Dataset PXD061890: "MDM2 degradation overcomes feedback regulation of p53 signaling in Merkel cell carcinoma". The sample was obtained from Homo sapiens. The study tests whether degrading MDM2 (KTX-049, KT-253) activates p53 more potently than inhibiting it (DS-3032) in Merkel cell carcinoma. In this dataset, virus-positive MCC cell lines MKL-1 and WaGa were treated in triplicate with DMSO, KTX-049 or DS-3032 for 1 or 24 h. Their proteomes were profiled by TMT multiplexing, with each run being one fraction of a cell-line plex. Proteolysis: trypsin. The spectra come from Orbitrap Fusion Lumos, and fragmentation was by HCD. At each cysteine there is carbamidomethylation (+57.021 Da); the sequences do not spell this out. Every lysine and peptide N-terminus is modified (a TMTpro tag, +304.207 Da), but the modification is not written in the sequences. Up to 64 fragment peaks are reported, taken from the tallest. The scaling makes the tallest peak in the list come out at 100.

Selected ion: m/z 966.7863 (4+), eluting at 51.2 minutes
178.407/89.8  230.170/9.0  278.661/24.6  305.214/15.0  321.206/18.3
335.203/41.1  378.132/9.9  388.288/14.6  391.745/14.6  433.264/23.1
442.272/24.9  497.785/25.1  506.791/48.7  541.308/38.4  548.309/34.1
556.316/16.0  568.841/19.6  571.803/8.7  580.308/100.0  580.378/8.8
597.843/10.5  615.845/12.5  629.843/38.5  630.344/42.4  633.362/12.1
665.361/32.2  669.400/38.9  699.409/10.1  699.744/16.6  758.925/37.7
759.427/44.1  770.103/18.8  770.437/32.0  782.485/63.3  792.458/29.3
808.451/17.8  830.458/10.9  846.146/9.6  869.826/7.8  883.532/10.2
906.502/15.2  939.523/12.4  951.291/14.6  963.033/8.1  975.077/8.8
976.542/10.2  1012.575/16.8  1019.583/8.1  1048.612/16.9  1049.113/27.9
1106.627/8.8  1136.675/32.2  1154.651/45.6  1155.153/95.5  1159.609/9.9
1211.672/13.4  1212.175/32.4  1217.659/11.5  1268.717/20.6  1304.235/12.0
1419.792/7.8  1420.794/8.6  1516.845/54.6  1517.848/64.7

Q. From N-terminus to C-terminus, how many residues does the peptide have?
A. 26 residues.

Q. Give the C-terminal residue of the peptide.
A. It is arginine (R).

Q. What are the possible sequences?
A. HNLITEM[Oxidation]VALNPDFKPPADYKPPATR (99%)

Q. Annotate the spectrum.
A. {"b(2) 2+": 278.661, "cleaved tag": 305.214, "b(3) 2+": 335.203, "int. TEM[Oxidation]": 378.132, "b(4) 2+": 391.745, "b(5)-H2O 2+": 433.264, "b(1)": 442.272, "b(6)-H2O 2+": 497.785, "b(6) 2+": 506.791, "y(5)": 541.308, "b(2)": 556.316, "y(7) 2+": 568.841, "b(7) 2+": 580.308, "int. FK": 580.378, "b(8) 2+": 629.843, "b(8) 2+ 13C": 630.344, "b(9) 2+": 665.361, "b(3)": 669.400, "y(13) 3+": 699.409, "y(13) 3+ 13C": 699.744, "y(11) 2+": 758.925, "y(11) 2+ 13C": 759.427, "y(15) 3+": 770.103, "y(15) 3+ 13C": 770.437, "b(4)": 782.485, "int. PDFK": 792.458, "int. DYKP": 808.451, "b(5)": 883.532, "y(12) 2+": 975.077, "int. PPADYK": 976.542, "b(6)": 1012.575, "y(13) 2+": 1048.612, "y(13) 2+ 13C": 1049.113, "y(7)": 1136.675, "y(15) 2+": 1154.651, "y(15) 2+ 13C": 1155.153, "b(7)": 1159.609, "y(16) 2+": 1211.672, "y(16) 2+ 13C": 1212.175, "y(10)": 1419.792, "y(10) 13C": 1420.794, "y(11)": 1516.845, "y(11) 13C": 1517.848}

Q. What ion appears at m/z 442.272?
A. What appears at m/z 442.272 is b(1), namely the first residue (H), charge 1+.